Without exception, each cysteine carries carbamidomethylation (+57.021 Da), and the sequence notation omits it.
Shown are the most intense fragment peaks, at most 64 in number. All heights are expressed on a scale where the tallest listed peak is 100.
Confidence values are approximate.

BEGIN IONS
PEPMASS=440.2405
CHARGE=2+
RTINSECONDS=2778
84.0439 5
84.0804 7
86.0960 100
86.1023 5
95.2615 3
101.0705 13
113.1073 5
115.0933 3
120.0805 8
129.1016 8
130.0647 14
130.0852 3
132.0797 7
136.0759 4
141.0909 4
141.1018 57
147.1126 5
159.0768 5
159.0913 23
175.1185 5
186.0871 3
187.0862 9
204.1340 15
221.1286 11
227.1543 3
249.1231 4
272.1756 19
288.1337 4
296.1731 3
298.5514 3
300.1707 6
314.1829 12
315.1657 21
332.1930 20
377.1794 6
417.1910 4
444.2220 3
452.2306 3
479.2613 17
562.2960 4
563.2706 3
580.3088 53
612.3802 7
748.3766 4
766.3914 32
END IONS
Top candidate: IWTFQGK
P(correct): 0.99
Other possibilities: none
Formula: C43H62N10O10
Matched intensity: 73%
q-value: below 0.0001
From protein: Eukaryotic translation initiation factor 3 subunit B (TGME49_222860, A0A125YS99)
Measured neutral mass: 878.466 Da
Residues whose order the peaks leave open: none
Peak annotations: L/I immonium = 86.10, y5+ = 580.31, y6+ = 766.39, W immonium = 159.09, y3-NH3+ = 315.17, y3+ = 332.19, a2+ = 272.18, y4+ = 479.26, y2+ = 204.13, Q immonium = 101.07, y3-H2O+ = 314.18, internal TF-CO = 221.13, F immonium = 120.08, y1-H2O+ = 129.10, K-NH3 immonium = 84.08, internal TFQ = 377.18, b2+ = 300.17, y1+ = 147.11, Q-NH3 immonium = 84.04, internal TF = 249.12, y6-H2O+ = 748.38, y5-H2O+ = 562.30, internal WT = 288.13, y1-NH3+ = 130.09, internal QG = 186.09

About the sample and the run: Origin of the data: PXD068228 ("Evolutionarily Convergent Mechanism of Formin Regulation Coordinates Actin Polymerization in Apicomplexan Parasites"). Sample source (organism): Toxoplasma gondii ME49. Experimental condition: strain: ME49; extract: in-gel tryptic digest. The sample was digested using trypsin. The instrument used was Orbitrap Eclipse.